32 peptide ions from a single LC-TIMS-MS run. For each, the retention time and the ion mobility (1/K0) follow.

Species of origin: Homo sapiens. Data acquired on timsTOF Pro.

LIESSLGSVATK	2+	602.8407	43.8	0.921
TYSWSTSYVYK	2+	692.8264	52.7	0.970
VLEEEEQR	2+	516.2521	19.6	0.832
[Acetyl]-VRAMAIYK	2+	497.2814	29.1	0.842
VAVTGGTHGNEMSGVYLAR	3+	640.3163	43.3	0.952
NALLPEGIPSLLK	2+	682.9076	84.6	0.980
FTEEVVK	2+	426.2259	29.4	0.805
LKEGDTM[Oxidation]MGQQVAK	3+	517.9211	23.9	0.790
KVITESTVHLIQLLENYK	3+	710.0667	78.0	0.907
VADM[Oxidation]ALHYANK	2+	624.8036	24.9	0.947
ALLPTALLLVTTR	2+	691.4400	96.0	0.992
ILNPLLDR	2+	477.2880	56.7	0.840
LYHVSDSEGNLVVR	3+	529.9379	43.9	0.805
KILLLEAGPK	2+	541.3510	46.3	0.950
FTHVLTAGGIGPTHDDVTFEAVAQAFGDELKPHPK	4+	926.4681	82.6	1.100
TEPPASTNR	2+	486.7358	6.9	0.807
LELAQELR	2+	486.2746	41.8	0.830
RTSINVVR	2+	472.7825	17.7	0.833
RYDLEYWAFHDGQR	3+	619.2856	56.1	0.903
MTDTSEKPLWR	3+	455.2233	33.7	0.814
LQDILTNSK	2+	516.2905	37.3	0.862
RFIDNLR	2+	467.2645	31.9	0.835
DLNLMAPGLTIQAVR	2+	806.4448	84.8	1.074
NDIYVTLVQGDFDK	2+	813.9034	73.6	1.079
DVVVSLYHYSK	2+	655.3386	48.8	0.994
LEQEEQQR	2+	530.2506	2.8	0.842
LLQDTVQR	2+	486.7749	28.6	0.842
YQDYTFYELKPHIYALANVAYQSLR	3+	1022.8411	91.5	1.113
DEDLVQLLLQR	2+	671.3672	94.5	0.955
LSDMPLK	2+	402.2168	34.6	0.771
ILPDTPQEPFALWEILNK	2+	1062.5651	103.6	1.201
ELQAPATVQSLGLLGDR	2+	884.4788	75.0	1.124